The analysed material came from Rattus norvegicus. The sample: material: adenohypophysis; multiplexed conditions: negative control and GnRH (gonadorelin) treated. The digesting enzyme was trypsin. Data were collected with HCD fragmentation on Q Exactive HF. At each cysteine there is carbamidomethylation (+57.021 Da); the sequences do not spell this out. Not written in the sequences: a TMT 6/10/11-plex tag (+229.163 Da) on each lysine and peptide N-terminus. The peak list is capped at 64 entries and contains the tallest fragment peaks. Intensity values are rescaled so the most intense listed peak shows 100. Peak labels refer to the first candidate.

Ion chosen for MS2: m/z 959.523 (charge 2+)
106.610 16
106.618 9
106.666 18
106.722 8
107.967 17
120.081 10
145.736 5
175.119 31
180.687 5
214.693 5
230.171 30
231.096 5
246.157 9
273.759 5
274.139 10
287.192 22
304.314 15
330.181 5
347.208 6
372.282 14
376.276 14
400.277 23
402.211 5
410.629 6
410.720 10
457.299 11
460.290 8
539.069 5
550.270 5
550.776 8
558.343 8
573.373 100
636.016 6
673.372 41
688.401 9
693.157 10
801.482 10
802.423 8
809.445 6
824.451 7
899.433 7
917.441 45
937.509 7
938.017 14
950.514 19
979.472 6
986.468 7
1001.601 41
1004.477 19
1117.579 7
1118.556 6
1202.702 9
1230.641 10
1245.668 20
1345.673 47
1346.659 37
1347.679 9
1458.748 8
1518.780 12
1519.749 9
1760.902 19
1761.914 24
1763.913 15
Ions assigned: 175.119 y1; 246.157 y2; 347.208 y3; 460.290 y4; 573.373 y5; 688.401 y6; 801.482 y7; 1001.601 y9; 1245.668 y11; 1518.780 y14; 287.192 b1; 400.277 b2; 457.299 b3; 558.343 b4; 673.372 b5; 802.423 b6; 917.441 b7; 1004.477 b8; 1230.641 b10; 1345.673 b11; 1458.748 b12; 330.181 y3-NH3; 899.433 b7-H2O; 986.468 b8-H2O; 372.282 a2; 950.514 p-H2O²⁺; 230.171 cleaved tag
Proposed peptide: GLGTDEDSILN[Deamidated]LLTAR [99%]
Elemental formula: C79[13C]4H141N20[15N]O30
Share of listed intensity explained: 60%
Protein's organism: Rattus norvegicus
Stretches of unproven order: none